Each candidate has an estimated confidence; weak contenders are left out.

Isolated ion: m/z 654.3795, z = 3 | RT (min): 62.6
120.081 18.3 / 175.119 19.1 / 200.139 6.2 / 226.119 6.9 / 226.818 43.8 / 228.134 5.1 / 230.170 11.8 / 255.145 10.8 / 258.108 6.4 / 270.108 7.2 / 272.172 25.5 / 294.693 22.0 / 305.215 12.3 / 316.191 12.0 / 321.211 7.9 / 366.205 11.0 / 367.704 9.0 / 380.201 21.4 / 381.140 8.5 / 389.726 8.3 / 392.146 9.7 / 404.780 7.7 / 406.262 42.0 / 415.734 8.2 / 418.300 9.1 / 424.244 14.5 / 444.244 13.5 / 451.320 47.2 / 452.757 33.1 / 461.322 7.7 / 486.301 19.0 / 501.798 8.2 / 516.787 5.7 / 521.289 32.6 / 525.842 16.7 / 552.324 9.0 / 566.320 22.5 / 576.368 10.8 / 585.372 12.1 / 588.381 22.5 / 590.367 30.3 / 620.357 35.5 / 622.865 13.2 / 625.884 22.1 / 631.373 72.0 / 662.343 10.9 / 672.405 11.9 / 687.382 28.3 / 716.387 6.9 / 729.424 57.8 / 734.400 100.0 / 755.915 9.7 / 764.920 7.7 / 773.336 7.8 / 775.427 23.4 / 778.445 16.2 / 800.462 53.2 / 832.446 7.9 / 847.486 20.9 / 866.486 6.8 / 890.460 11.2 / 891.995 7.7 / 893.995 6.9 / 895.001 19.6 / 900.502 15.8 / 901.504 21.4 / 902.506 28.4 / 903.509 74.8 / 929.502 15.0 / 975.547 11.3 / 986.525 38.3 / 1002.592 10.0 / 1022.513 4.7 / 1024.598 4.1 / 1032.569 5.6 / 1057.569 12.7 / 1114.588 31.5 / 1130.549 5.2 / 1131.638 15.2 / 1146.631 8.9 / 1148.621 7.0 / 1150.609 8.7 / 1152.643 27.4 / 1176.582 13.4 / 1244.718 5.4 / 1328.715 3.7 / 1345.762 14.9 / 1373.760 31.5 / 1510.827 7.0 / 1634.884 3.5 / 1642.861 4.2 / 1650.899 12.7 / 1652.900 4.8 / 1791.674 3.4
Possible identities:
1. [+304.2071]-LRAEVEELEHK[+304.2071]	0.90
Chemical formula: C74[13C]14H147N19[15N]4O26; Calculated mass: 1960.1239 Da; Explained intensity: 17%; Backbone bonds with an ion: 6 of 10; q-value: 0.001
Annotation:
294.693: y2(2+)
305.215: intact tag
418.300: b1
451.320: y1
501.798: b6(2+)
566.320: b7(2+)
588.381: y2
622.865: b8(2+)
687.382: b9(2+)
755.915: b10(2+)
1002.592: b6
1131.638: b7
1244.718: b8
1345.762: a9
1373.760: b9
1510.827: b10
Probably mixed in: [+304.2071]-SEVNLGAGEAGSVTIPR/3 at m/z 654.36, with y1 175.119, y2 272.172, y4 486.301, b2 521.289, y5 585.372, b3 620.357, y6 672.405, y7 729.424, b4 734.400, y8 800.462, b5 847.486, y9 929.502, b7 975.547, y10 986.525, b8 1032.569, y11 1057.569, y12 1114.588

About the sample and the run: The proteins had been digested by trypsin. Instrument: Orbitrap Fusion Lumos.